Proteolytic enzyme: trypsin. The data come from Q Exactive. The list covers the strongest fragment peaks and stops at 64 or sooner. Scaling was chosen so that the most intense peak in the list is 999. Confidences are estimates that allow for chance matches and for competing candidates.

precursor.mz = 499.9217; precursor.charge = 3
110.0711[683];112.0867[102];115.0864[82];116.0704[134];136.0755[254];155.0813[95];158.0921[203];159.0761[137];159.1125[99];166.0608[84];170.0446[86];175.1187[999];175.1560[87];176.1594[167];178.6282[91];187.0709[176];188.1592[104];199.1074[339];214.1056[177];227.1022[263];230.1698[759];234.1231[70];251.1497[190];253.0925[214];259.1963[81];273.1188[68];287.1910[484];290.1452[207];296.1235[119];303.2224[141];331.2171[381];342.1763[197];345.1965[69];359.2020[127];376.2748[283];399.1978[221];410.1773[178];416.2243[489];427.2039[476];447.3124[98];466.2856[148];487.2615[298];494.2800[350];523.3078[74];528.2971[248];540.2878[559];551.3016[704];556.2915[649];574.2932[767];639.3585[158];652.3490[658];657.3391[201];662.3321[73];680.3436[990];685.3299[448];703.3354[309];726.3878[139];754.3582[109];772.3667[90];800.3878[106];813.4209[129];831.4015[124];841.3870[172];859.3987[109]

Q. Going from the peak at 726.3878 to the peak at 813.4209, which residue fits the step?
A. Observed difference: 87.0331. Matching residue: serine (S). Residue mass: 87.0320.

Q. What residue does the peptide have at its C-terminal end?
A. R = arginine.

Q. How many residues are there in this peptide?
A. A total of 12 residues.

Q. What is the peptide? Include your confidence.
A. [TMT6plex]-GPN[Deamidated]GESSVIHDR (0.85) or anything else (0.15)

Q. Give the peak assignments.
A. 175.1187 = y1, 230.1698 = whole tag, 110.0711 = Imm-H, 556.2915 = b4, 540.2878 = y4, 287.1910 = b1, 427.2039 = y3, 685.3299 = b5, 528.2971 = a4, 290.1452 = y2, 158.0921 = y1-NH3, 657.3391 = a5, 410.1773 = y3-NH3, 214.1056 = y3 2+, 841.3870 = b7-H2O, 639.3585 = y5, 726.3878 = y6, 813.4209 = y7, 831.4015 = a7, 859.3987 = b7, 754.3582 = b6-H2O, 112.0867 = Imm-R-NH3, 772.3667 = b6, 259.1963 = a1, 273.1188 = y2-NH3

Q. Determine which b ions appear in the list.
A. b1, b4, b5, b6 and b7.

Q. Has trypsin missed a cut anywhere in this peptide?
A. None.

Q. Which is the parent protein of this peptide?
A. Periplakin (PPL, O60437), residues 1702 to 1713.

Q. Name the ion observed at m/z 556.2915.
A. It is b4 at m/z 556.2915: the first 4 residues (GPNG), charge 1+.